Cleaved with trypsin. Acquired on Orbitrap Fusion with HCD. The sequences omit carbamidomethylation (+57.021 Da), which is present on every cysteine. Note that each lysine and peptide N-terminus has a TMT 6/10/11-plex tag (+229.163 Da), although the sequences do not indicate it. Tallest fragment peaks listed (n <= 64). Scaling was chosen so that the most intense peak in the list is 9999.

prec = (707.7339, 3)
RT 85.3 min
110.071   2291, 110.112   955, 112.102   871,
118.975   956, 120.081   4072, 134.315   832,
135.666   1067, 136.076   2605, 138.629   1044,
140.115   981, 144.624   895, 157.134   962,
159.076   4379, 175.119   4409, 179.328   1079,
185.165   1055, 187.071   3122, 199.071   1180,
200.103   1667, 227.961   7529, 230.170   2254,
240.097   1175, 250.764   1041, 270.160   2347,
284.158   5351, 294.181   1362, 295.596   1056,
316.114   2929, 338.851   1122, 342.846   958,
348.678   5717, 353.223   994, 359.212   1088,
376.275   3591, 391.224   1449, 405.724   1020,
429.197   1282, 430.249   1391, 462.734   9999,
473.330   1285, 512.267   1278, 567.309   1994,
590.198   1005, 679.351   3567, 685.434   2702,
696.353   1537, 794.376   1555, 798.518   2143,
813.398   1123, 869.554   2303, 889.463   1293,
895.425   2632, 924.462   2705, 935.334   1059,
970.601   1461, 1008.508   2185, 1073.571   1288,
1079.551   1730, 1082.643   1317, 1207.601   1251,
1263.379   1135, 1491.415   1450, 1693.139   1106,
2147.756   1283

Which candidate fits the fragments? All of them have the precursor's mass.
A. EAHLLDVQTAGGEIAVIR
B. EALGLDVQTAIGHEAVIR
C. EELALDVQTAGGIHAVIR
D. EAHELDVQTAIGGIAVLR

Which one? D, EAHELDVQTAIGGIAVLR. Totals of matched b and y ions: 5 for A, 5 for B, 2 for C and 14 for D.

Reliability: secure, 99%
Assignments:
imm H	110.07
y1	175.12
cleaved tag	230.17
b3^2+	284.16
b4^2+	348.68
b1	359.21
b2	430.25
b6^2+	462.73
b7^2+	512.27
b3	567.31
y7	685.43
b4	696.35
y8	798.52
y9	869.55
b6	924.46
y10	970.60